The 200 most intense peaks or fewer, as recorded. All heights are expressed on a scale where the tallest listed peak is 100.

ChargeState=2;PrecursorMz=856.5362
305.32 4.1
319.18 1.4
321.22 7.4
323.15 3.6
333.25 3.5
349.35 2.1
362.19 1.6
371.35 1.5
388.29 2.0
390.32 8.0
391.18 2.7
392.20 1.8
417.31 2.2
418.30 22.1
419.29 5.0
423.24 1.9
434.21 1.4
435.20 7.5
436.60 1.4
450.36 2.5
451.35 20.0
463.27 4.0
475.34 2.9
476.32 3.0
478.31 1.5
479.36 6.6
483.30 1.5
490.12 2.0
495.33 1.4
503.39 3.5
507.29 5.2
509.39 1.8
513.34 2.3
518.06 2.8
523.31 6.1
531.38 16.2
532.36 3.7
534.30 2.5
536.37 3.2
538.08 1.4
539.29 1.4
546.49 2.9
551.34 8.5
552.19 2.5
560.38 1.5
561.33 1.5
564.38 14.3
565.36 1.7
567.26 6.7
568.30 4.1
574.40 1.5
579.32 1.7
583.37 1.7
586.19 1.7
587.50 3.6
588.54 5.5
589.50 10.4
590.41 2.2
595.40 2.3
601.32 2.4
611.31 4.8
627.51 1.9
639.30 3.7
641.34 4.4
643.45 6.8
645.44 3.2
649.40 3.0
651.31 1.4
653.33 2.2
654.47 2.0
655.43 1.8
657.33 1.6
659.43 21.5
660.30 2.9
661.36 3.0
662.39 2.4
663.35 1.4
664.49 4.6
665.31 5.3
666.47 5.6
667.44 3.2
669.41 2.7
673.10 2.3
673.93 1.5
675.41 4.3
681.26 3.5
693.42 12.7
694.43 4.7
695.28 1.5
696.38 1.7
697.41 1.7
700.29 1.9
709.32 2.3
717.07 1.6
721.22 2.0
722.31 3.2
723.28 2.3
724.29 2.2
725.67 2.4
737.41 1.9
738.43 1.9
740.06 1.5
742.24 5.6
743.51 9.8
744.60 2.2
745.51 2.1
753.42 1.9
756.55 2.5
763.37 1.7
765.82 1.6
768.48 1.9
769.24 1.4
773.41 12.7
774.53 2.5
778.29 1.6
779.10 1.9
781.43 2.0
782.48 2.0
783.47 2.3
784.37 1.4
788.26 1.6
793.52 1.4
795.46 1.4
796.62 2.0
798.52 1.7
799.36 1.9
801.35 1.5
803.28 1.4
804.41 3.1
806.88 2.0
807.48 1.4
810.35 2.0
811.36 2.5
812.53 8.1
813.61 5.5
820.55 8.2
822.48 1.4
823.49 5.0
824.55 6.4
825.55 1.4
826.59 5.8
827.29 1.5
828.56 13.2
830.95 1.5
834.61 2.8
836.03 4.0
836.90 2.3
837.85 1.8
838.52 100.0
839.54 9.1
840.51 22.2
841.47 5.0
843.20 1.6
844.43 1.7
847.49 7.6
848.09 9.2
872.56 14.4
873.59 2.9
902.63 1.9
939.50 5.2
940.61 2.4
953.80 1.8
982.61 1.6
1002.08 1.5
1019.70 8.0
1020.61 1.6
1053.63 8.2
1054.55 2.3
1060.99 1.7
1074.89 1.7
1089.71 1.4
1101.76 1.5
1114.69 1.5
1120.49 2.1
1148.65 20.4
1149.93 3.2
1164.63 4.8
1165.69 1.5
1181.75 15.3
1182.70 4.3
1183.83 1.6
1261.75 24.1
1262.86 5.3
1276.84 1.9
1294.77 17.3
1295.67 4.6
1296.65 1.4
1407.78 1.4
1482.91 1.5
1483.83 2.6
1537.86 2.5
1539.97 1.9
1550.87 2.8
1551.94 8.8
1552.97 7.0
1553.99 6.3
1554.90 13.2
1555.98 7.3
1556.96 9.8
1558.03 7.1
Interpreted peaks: 390.32 [a_1]; 418.30 [b_1]; 419.29 [b_1+i]; 451.35 [y_1]; 503.39 [a_2]; 513.34 [b_2-18]; 531.38 [b_2]; 532.36 [b_2+i]; 564.38 [y_2]; 565.36 [y_2+i]; 641.34 [b_3-18]; 659.43 [b_3]; 660.30 [b_3+i]; 675.41 [y_3-18]; 693.42 [y_3]; 694.43 [y_3+i]; 756.55 [b_4-17]; 773.41 [b_4]; 774.53 [b_4+i]; 823.49 [y_4-17]; 840.51 [y_4]; 841.47 [y_4+i]; 872.56 [b_5]; 873.59 [b_5+i]; 939.50 [y_5]; 940.61 [y_5+i]; 1019.70 [b_6]; 1020.61 [b_6+i]; 1053.63 [y_6]; 1054.55 [y_6+i]; 1148.65 [b_7]; 1164.63 [y_7-17]; 1165.69 [y_7-17+i]; 1181.75 [y_7]; 1182.70 [y_7+i]; 1261.75 [b_8]; 1262.86 [b_8+i]; 1294.77 [y_8]; 1295.67 [y_8+i]
Interpretation: (tmtpro)-LIQNVFEIK(tmtpro) [high, 99%]
Error: +2.9 ppm | Share of listed intensity explained: 36% | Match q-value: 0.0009 | Protein: Exocyst complex component 5 (EXOC5, O00471) | Observed mass: 1711.058 Da

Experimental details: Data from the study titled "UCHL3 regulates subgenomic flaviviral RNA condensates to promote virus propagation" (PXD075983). Taxon: Homo sapiens. The protein sample was treated with trypsin for digestion. Acquisition details: instrument Q Exactive HF, fragmentation CID. Fragments were measured at unit resolution, so match them within 0.5 m/z.